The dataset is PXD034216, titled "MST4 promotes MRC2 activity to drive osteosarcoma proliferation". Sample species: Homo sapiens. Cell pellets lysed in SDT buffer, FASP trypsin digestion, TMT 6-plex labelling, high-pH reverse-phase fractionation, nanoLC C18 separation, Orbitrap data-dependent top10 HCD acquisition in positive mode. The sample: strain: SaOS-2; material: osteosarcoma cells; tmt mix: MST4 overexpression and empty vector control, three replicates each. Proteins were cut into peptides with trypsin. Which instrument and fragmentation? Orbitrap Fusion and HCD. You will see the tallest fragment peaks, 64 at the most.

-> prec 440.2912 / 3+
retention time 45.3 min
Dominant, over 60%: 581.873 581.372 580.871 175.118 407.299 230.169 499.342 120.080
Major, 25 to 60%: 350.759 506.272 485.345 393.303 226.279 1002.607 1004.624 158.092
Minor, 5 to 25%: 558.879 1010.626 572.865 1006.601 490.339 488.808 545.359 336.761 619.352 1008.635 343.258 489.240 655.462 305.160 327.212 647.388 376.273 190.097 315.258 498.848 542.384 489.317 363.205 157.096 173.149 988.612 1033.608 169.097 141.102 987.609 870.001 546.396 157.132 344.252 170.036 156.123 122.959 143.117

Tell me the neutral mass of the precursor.
With 1.00728 as the proton mass, (m/z − 1.00728) × 3 = 1317.852 Da.

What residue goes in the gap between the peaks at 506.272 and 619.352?
The residue matching the gap of 113.080 is leucine or isoleucine (L/I), residue mass 113.084.

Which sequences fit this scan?
[TMT6plex]-IK[TMT6plex]LPSFR
Confidence in the match: 0.95

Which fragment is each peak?
120.080: imm F | 158.092: y1-NH3 | 175.118: y1 | 230.169: cleaved tag | 305.160: y2-NH3 | 315.258: a1 | 343.258: b1 | 350.759: b2^2 | 407.299: b3^2 | 488.808: y6^2 | 489.240: y4-NH3 | 490.339: b5-H2O^2 | 499.342: b5^2 | 506.272: y4 | 619.352: y5

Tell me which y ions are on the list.
y1, y4, y5 and y6.

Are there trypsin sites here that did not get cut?
Total missed: 1 (after K2).

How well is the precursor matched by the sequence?
The deviation from the calculated m/z of 440.2919 is -1.6 ppm.

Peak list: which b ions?
b1, b2, b3 and b5.